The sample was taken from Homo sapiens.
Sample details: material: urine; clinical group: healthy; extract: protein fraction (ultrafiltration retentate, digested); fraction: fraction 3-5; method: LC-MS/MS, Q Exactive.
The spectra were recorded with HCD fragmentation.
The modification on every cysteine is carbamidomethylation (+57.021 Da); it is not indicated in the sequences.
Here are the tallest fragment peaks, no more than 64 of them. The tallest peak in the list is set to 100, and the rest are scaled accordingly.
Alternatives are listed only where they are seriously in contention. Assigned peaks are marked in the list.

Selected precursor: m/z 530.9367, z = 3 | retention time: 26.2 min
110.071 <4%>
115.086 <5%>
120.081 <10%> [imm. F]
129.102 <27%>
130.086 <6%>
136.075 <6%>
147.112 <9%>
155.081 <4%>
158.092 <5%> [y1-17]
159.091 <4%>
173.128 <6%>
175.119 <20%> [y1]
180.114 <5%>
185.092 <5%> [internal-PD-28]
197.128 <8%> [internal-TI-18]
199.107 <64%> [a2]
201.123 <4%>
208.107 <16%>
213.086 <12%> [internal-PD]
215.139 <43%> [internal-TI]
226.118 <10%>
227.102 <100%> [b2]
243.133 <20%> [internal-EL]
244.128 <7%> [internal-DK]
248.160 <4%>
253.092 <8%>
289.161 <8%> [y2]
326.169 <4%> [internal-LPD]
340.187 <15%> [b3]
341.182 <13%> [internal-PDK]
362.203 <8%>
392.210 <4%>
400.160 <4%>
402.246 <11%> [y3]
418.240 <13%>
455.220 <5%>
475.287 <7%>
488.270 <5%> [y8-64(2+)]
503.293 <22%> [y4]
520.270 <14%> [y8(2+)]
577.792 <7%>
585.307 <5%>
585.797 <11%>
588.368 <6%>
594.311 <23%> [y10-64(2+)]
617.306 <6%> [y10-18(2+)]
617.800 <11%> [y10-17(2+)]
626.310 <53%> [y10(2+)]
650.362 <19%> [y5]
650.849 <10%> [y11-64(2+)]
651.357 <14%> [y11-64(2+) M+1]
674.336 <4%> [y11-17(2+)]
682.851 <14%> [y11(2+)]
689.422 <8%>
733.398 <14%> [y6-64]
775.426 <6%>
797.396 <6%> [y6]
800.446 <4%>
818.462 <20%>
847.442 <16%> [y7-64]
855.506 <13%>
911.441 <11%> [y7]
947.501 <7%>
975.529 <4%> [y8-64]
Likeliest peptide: PELPDKNM(ox)FTINR
How sure: confident
Calculated monoisotopic mass: 1589.7872 Da; Mass error: +0.7 ppm; Intensity explained: 70%; Cleavages seen: 10 of 12; Taxon: Homo sapiens; Precursor neutral mass: 1589.788 Da; Order taken from the database: P1-E2, P4-D5